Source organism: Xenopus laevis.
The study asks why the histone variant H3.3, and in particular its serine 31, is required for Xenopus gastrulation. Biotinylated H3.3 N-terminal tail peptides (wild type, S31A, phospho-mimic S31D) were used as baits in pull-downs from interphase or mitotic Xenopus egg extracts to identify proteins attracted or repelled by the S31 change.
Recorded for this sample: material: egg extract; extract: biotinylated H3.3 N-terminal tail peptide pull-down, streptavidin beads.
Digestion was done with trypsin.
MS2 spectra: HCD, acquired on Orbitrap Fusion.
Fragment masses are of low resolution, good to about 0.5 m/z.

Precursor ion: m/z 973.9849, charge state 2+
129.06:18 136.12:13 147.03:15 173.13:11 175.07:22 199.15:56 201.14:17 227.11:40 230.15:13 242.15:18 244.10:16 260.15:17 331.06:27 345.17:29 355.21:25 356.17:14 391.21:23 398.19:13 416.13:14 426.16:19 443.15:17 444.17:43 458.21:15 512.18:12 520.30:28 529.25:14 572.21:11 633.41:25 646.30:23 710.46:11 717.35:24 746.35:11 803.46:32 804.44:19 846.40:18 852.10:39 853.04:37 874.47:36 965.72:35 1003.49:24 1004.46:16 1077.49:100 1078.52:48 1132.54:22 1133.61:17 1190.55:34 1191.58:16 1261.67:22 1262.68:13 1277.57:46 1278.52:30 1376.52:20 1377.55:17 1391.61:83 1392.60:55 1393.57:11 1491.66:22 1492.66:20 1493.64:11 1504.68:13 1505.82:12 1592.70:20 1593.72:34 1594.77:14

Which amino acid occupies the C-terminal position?
Lysine (K)

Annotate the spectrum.
  129.06 y1-H2O
  147.03 y1
  199.15 a2
  227.11 b2
  242.15 y2-H2O
  260.15 y2
  355.21 b3
  391.21 y3
  520.30 y4
  633.41 y5
  746.35 y6 or y13^2
  803.46 y7
  804.44 y7 isotope
  874.47 y8
  1003.49 y9
  1004.46 y9 isotope
  1132.54 y10
  1133.61 y10 isotope
  1261.67 y11
  1262.68 y11 isotope
  1376.52 y12
  1377.55 y12 isotope
  1491.66 y13
  1492.66 y13 isotope
  1592.70 y14

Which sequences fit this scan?
LLQTDDEEEAGLLEMLK
Posterior probability: 99%
Alternatives: none close